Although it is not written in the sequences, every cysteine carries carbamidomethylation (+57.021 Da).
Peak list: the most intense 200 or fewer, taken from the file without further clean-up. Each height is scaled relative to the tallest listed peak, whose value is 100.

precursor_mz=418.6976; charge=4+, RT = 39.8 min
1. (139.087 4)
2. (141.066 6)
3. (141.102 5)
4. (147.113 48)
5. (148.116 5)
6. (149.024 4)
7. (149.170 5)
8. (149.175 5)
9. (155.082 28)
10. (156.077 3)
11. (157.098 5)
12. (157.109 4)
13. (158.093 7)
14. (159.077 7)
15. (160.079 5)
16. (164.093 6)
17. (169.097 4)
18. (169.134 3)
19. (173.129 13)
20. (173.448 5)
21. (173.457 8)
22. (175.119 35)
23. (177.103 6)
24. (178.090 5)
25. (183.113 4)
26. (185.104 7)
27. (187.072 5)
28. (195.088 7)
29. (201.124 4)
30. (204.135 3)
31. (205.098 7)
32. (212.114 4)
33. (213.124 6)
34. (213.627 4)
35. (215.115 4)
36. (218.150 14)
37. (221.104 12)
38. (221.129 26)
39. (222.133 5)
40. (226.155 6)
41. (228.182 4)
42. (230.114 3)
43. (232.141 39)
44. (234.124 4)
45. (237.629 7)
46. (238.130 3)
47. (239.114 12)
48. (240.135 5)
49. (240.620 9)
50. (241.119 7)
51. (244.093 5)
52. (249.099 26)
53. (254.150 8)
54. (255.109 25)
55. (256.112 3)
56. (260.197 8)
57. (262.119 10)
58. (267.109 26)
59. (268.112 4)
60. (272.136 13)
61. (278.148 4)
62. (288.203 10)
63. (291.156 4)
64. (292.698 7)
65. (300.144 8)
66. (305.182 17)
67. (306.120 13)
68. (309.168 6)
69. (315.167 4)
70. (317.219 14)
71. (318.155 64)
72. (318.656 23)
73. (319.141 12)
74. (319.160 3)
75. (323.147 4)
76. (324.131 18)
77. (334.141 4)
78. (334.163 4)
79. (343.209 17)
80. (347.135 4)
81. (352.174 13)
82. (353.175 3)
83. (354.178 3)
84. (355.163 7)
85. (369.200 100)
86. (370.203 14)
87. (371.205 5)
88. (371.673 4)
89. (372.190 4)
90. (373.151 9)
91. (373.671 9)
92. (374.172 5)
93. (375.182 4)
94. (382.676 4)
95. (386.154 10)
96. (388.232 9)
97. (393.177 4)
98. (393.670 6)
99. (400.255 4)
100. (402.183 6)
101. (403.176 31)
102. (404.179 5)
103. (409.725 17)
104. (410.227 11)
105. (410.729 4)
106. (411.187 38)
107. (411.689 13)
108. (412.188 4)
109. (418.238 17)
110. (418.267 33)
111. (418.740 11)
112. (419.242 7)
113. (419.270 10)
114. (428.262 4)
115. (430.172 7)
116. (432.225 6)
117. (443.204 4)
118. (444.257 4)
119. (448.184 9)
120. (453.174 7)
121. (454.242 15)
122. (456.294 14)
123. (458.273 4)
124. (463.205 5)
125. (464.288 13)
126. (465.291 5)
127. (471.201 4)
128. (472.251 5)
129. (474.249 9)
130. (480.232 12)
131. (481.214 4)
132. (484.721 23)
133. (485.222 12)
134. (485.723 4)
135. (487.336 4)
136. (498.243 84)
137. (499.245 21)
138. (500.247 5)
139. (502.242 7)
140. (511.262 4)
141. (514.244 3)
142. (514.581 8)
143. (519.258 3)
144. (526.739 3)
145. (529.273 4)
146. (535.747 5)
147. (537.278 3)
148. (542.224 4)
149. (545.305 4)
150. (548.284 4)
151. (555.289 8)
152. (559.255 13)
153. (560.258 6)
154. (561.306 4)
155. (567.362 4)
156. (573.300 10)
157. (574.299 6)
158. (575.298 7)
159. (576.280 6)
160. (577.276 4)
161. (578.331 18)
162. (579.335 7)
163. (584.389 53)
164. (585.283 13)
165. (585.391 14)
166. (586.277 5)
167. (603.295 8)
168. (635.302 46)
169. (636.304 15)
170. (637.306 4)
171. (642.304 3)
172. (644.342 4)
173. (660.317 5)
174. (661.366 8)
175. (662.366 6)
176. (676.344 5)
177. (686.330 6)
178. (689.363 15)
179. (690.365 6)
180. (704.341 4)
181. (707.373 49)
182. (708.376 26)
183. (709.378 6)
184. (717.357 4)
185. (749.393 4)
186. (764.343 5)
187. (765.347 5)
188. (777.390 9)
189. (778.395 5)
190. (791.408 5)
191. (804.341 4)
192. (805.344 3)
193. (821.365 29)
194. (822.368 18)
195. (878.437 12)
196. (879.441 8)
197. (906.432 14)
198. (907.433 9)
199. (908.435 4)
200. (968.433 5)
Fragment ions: y1 +R (175.12), y2 +G (232.14), y3 +H (369.20), y3²⁺ (185.10), y4 +E (498.24), y5 +H (635.30), y5²⁺ (318.16), y6 +E (764.34), y6²⁺ (382.68), y7 +G (821.37), y7²⁺ (411.19), y8 +F (968.43), y8²⁺ (484.72), y13³⁺ (514.24), b3 +MDR (403.18), b4 +V (502.24), b5 +T (603.30), b6 +T (704.34), y1-H2O (157.11), y1-NH3 (158.09), y2-NH3 (215.12), y3-NH3 (352.17), y4-H2O (480.23), y4-NH3 (481.21), y4-H2O²⁺ (240.62), y6-H2O²⁺ (373.67), y7-NH3 (804.34), y7-H2O²⁺ (402.18), b3-NH3 (386.15), b5-H2O (585.28), b6-H2O (686.33), a3 (375.18), a4 (474.25), a5 (575.30), a6 (676.34), internal-GE-CO (159.08), internal-VT-CO (173.13), internal-FG-CO (177.10), internal-VT-H2O (183.11), internal-GE (187.07), internal-HG (195.09), internal-VT (201.12), internal-FG (205.10), internal-EH-CO (239.11), internal-EH-H2O (249.10), internal-EH (267.11), internal-DR (272.14), internal-GEH-H2O (306.12), internal-GEH (324.13), internal-FGE (334.14), internal-DRV (371.21), internal-GEHE (453.17), internal-RVTT (458.27), internal-FGEH (471.20), internal-DRVT (472.25), internal-EH M+1 (268.11), y5²⁺ M+1 (318.66), y5²⁺ M+2 (319.16), y3-NH3 M+1 (353.18), y3 M+1 (370.20), y6-H2O²⁺ M+1 (374.17), b3 M+1 (404.18), y7²⁺ M+1 (411.69), y7²⁺ M+2 (412.19), y8²⁺ M+1 (485.22), y8²⁺ M+2 (485.72), y4 M+1 (499.25), y4 M+2 (500.25), y5 M+1 (636.30), y5 M+2 (637.31), y6 M+1 (765.35), y7-NH3 M+1 (805.34), y7 M+1 (822.37)
Shortlist:
- MDRVTTFGEHEHGR, probability 99%
PTMs: none; Formula: C69H106N24O23S; Theoretical neutral mass: 1670.7583 Da; Precursor error: +1.8 ppm; Matched intensity: 48%; Bond coverage: 12 of 13; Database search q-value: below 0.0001; Organism: Fusobacterium nucleatum; Precursor neutral mass: 1670.761 Da

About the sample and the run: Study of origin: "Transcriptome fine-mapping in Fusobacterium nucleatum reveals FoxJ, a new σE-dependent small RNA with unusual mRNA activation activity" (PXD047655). The sample material stems from Fusobacterium nucleatum subsp. nucleatum ATCC 23726. Conditions of this sample: strain: ATCC 23726; material: cells; genome: NZ_CP028109.1. The peptides result from digestion with trypsin. Spectra were acquired by HCD fragmentation; the instrument was Orbitrap Fusion.